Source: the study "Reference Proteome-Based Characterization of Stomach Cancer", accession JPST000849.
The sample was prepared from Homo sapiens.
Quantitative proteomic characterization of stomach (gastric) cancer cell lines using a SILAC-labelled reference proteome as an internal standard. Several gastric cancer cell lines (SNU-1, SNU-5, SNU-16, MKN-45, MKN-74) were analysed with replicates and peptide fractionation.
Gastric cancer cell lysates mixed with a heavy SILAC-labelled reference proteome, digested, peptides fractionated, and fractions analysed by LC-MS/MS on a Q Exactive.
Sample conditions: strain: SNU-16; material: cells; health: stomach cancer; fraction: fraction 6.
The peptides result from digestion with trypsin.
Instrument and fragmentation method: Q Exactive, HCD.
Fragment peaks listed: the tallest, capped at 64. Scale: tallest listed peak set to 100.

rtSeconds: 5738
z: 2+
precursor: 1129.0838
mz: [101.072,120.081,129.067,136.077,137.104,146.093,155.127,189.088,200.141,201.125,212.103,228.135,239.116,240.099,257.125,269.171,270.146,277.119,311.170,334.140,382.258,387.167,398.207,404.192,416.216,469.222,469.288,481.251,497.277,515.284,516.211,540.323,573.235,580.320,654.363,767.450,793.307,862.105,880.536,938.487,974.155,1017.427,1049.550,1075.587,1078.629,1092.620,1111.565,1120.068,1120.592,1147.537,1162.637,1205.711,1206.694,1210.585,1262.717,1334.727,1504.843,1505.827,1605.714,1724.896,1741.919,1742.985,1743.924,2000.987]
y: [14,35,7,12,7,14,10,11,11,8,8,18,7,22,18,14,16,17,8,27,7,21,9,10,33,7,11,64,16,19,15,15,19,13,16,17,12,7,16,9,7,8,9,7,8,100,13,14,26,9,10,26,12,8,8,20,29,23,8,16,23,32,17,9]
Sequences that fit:
- QQFEGYGLEIPDILNASNLK[Label:13C(6)15N(2)] 0.99
Modifications: a heavy SILAC label on K20; Monoisotopic mass: 2256.1518 Da; Matched intensity: 55%; Bonds covered: 13 of 19; Species: Homo sapiens; Observed mass: 2256.153 Da; Residues the ladder does not order: E4-Y6, G7-L8, P11-D12, N18-L19
Interpreted peaks:
y1	155.127
y3	382.258
y4	469.288
y5	540.323
y6	654.363
y7	767.450
y8	880.536
y10	1092.620
y11	1205.711
y12	1334.727
y14	1504.843
b2	257.125
b3	404.192
y10-17	1075.587
b2-18	239.116
b2-17	240.099
b3-17	387.167
b4-17	516.211
b5-17	573.235
b7-17	793.307
b10-18	1147.537
a1	101.072
parent-18^2+	1120.068
parent-17^2+	1120.592
int(LN-28)	200.141
int(LN)	228.135
int(FE)	277.119
int(FEG)	334.140
immonium F	120.081
immonium Y	136.077